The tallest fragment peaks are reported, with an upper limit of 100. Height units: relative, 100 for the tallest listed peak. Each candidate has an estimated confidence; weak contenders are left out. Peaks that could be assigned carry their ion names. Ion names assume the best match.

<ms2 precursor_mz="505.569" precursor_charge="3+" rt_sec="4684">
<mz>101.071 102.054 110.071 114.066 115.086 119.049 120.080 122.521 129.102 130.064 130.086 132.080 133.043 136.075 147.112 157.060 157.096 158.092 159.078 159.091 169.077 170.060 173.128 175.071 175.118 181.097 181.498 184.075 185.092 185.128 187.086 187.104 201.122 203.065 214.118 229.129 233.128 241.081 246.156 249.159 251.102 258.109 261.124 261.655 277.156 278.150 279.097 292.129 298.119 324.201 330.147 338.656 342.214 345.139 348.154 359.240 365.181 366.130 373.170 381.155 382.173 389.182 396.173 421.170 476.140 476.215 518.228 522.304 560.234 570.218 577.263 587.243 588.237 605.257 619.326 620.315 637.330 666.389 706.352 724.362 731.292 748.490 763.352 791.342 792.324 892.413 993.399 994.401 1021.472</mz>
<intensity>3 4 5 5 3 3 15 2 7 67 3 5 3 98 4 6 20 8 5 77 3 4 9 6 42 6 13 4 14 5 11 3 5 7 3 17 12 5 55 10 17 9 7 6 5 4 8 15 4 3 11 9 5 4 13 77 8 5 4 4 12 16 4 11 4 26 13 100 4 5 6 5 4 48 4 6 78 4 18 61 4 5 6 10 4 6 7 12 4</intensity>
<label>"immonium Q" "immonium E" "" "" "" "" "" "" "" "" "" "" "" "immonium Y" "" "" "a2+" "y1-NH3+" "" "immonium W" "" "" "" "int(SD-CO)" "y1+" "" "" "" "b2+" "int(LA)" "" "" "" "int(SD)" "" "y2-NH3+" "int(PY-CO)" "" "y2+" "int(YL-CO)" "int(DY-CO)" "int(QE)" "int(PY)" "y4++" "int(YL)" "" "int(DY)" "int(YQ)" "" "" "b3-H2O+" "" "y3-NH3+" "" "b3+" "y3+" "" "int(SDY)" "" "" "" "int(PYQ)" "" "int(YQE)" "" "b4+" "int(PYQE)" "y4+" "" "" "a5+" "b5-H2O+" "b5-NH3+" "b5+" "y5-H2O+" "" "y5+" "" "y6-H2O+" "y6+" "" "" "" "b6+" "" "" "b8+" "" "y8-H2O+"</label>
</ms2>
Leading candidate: SPYQEWSDYLAR
Reliability: confident
Chemical formula: C69H95N17O22
Monoisotopic mass: 1513.6838 Da
Explained intensity: 76%
Bond coverage: 10 of 11
Precursor neutral mass: 1513.685 Da
Residues whose order the peaks leave open: S1-P2

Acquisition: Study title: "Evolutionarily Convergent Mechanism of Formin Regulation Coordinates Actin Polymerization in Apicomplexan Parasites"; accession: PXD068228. The sample derives from Toxoplasma gondii ME49. Bead-bound proteins boiled in reducing buffer, partly separated on 12% Bis-Tris gel, Coomassie-stained, excised, reduced, alkylated, trypsin-digested in gel; 2 h C18 nanoLC on Orbitrap Eclipse, data-dependent HCD MS2. Recorded for this sample: strain: ME49; extract: in-gel tryptic digest. Protein digestion was performed with trypsin. Instrument for these spectra: Orbitrap Eclipse.